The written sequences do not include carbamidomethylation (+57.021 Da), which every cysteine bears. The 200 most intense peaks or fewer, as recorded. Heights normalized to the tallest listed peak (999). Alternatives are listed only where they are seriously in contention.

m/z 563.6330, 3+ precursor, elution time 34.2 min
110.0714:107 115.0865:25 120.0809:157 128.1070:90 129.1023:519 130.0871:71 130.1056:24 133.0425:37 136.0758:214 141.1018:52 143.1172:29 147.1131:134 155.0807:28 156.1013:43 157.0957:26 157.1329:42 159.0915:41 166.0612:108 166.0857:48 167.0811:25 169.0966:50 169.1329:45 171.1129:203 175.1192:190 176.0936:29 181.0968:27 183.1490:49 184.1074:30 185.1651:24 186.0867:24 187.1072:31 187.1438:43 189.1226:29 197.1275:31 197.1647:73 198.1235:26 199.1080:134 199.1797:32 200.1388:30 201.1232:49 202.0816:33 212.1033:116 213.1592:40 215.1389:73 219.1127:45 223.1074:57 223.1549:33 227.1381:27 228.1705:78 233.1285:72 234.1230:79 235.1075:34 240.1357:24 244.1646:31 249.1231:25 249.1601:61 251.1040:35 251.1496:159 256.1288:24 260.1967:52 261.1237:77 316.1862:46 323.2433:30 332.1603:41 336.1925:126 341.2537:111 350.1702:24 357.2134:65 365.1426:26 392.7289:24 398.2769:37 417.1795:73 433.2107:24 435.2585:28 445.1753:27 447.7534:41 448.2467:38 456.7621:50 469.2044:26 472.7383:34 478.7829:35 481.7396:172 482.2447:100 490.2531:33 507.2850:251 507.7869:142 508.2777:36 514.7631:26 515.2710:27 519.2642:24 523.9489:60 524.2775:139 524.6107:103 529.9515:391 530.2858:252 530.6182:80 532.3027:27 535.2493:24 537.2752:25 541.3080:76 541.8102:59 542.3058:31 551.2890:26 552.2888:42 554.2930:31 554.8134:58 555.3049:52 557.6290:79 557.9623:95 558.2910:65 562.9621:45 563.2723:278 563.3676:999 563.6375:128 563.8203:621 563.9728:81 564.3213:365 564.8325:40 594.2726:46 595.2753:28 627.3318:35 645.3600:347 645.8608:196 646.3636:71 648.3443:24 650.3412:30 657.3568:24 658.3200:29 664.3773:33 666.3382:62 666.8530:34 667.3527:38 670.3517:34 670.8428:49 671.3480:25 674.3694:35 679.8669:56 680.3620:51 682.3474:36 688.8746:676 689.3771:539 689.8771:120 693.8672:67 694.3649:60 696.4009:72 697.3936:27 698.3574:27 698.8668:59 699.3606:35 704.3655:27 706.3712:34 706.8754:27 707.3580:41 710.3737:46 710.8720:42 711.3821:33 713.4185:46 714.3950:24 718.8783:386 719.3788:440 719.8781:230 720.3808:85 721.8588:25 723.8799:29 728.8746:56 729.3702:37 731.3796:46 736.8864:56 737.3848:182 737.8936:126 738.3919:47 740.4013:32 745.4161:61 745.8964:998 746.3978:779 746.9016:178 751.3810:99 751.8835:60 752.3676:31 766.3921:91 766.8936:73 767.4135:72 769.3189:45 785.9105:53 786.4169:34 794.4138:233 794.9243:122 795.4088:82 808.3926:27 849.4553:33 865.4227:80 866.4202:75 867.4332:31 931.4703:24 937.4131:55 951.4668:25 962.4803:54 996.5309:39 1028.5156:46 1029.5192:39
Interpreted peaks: {"175.1192": "y1 +R", "713.4185": "y5", "357.2134": "y5^2", "392.7289": "y6^2 +A", "456.7621": "y7^2 +Q", "507.2850": "y8^2 +T", "645.3600": "y10^2 +YL", "688.8746": "y11^2 +S", "745.8964": "y12^2 +N", "794.4138": "y13^2 +P", "529.9515": "y13^3", "199.1080": "b2 +TP", "696.4009": "y5-NH3", "448.2467": "y7-NH3^2", "996.5309": "y8-NH3", "679.8669": "y11-H2O^2", "736.8864": "y12-H2O^2", "737.3848": "y12-NH3^2", "785.9105": "y13-NH3^2", "181.0968": "b2-H2O", "658.3200": "b6-H2O", "171.1129": "a2", "557.6290": "prec-H2O^3", "557.9623": "prec-NH3^3", "563.6375": "prec^3", "141.1018": "internal AP-CO", "169.0966": "internal AP", "169.1329": "internal PV-CO", "184.1074": "internal PN-CO", "187.1438": "internal LT-CO", "197.1275": "internal PV", "202.0816": "internal NS", "212.1033": "internal PN", "215.1389": "internal LT", "223.1074": "internal SY-CO", "251.1040": "internal SY", "365.1426": "internal NSY", "136.0758": "imm(Y)", "159.0915": "imm(W)", "507.7869": "y8^2 isotope", "530.2858": "y13^3 isotope", "530.6182": "y13^3 2nd isotope", "563.9728": "prec^3 isotope", "645.8608": "y10^2 isotope", "646.3636": "y10^2 2nd isotope", "689.3771": "y11^2 isotope", "689.8771": "y11^2 2nd isotope", "746.3978": "y12^2 isotope", "746.9016": "y12^2 2nd isotope", "786.4169": "y13-NH3^2 isotope"}
Rank 1: TPNSYLTQAPVWRR
ID confidence: confident, 99%
Molecular formula: C76H117N23O21
Share of listed intensity explained: 42%
Backbone bonds with an ion: 9 of 13
Order not shown by the fragments: Y5-L6, P10-R13

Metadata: Conditions of this sample: run type: standard. The experiment used HCD for fragmentation. No biological sample was used; the peptides were synthesised.